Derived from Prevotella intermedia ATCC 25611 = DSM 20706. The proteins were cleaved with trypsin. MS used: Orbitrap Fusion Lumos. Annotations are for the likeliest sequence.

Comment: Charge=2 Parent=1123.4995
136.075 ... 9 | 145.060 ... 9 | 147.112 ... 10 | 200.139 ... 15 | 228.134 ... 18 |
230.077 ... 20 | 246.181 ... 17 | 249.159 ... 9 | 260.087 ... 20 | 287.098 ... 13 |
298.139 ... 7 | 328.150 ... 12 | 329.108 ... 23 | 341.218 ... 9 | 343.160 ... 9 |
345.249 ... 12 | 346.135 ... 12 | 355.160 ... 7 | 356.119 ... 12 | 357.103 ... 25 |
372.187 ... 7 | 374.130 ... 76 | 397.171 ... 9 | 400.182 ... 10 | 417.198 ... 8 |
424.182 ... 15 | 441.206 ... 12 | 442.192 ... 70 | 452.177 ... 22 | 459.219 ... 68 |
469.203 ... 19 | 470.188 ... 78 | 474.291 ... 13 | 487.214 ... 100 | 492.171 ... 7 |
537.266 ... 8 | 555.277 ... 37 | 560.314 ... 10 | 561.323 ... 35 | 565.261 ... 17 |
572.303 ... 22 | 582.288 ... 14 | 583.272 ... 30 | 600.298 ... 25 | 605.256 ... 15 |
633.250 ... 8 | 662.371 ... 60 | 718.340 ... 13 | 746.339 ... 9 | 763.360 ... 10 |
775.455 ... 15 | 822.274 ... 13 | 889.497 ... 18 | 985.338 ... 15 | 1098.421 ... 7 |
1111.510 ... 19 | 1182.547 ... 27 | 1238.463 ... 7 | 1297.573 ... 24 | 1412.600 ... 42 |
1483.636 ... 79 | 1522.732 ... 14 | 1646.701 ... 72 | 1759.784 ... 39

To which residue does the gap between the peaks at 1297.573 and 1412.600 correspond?
The residue matching the gap of 115.027 is aspartate (D), residue mass 115.027.

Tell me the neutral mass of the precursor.
Take the m/z, subtract 1.00728, multiply what remains by 2, and you get 2244.984 Da.

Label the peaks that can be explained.
  147.112 y1 +K
  246.181 y2 +V
  345.249 y3 +V
  474.291 y4 +E
  561.323 y5 +S
  662.371 y6 +T
  775.455 y7 +I
  889.497 y8 +N
  1111.510 y9 +C(+119.00)
  1182.547 y10 +A
  1297.573 y11 +D
  1412.600 y12 +D
  1483.636 y13 +A
  1646.701 y14 +Y
  1759.784 y15 +L
  145.060 b2 +SG
  260.087 b3 +D
  374.130 b4 +N
  487.214 b5 +I
  600.298 b6 +L
  763.360 b7 +Y
  356.119 b4-H2O
  357.103 b4-NH3
  469.203 b5-H2O
  470.188 b5-NH3
  582.288 b6-H2O
  583.272 b6-NH3
  746.339 b7-NH3
  346.135 a4
  459.219 a5
  572.303 a6
  200.139 internal NI-CO
  228.134 internal NI
  230.077 internal DN
  287.098 internal GDN
  341.218 internal NIL
  343.160 internal DNI
  400.182 internal GDNI
  417.198 internal TSEV
  136.075 imm. Y

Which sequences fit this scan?
* SGDNILYADDAC(+119.00)NITSEVVK 90%

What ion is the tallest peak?
At m/z 487.214: b5, corresponding to the first 5 residues (SGDNI), charge 1+.

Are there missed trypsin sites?
Zero.